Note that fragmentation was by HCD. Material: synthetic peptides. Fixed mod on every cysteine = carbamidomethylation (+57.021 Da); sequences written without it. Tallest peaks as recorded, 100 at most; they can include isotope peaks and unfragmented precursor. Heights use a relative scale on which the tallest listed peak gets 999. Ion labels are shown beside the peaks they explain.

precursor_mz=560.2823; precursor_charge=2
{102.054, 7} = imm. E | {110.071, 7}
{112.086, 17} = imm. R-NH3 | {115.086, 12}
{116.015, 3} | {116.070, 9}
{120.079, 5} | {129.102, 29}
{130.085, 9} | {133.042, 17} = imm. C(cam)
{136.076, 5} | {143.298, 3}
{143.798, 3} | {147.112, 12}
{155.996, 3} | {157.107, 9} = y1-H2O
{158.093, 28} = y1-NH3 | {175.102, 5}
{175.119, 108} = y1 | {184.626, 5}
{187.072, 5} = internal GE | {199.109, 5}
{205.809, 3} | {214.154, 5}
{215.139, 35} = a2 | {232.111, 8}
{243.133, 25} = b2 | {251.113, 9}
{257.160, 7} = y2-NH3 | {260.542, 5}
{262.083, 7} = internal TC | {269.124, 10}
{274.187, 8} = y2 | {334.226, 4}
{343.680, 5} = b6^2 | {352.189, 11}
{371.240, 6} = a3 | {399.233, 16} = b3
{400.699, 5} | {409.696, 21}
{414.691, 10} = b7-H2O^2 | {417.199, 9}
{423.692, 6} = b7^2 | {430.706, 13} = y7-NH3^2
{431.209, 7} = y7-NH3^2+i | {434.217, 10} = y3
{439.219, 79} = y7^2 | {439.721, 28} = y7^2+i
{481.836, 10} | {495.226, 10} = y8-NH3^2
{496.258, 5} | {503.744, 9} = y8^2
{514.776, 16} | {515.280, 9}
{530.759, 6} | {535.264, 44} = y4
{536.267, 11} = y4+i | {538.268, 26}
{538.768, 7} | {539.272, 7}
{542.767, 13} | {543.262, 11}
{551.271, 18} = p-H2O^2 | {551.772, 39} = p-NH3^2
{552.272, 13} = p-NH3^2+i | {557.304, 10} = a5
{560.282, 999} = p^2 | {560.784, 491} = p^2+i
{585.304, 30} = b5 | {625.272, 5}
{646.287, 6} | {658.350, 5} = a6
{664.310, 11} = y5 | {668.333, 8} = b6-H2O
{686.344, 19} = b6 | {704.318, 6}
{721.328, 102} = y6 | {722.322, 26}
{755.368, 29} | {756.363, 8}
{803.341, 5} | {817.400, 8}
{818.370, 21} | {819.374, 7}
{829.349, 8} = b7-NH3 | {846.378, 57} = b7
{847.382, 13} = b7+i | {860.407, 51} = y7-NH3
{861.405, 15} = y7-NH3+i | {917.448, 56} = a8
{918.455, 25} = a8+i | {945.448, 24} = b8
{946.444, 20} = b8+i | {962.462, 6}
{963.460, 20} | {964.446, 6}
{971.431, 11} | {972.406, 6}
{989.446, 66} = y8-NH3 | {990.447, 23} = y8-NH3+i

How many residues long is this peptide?
Residues: 9.

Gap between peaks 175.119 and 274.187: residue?
That is a gap of 99.068, so it matches valine (V) (residue mass 99.068).

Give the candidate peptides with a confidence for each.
{"IERGETCVR": "99%"}

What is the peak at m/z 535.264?
Peak at m/z 535.264, assigned y4: the last 4 residues (TCVR), charge 1+.